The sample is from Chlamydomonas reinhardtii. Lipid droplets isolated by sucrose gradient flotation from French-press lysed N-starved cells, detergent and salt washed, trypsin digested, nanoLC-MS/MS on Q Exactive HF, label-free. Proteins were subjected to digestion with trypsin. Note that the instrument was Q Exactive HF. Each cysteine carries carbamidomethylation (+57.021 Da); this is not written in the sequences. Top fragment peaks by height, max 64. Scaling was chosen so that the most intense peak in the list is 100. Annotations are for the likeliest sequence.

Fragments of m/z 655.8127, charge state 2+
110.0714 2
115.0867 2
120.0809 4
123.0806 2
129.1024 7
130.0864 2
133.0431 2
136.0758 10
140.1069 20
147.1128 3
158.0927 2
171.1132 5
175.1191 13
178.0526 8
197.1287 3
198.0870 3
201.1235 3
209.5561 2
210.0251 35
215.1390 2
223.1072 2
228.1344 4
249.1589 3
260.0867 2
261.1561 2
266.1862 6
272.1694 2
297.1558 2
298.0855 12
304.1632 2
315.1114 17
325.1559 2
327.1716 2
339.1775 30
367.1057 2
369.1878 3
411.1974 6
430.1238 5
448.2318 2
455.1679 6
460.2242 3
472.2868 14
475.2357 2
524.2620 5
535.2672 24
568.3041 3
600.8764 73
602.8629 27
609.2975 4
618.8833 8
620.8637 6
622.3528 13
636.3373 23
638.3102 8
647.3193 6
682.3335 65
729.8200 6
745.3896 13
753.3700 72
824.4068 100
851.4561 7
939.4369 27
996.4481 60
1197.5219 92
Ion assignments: [(175.1191, "y1 +R"), (448.2318, "y3 +CL"), (535.2672, "y4 +S"), (682.3335, "y5 +F"), (753.3700, "y6 +A"), (824.4068, "y7 +A"), (939.4369, "y8 +D"), (996.4481, "y9 +G"), (1197.5219, "y12 +GGS"), (171.1132, "b2 +LG"), (228.1344, "b3 +G"), (158.0927, "y1-NH3"), (297.1558, "b4-H2O"), (260.0867, "internal-SGD"), (120.0809, "imm(F)"), (133.0431, "imm(C(cam))")]
Interpretation: LGGSGDAAFSCLR - secure
Modified residues: only the fixed ones
Formula: C54H87N17O19S
Calculated monoisotopic mass: 1309.6085 Da
Precursor error: +1.8 ppm
Explained intensity: 53%
Backbone bonds with an ion: 11 of 12
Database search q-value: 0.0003
Protein match: ER membrane protein complex subunit 1 (CHLRE_01g042550v5, A0A2K3E7I4)
Protein's organism: Chlamydomonas reinhardtii
Precursor neutral mass: 1309.611 Da
Order not shown by the fragments: C11-L12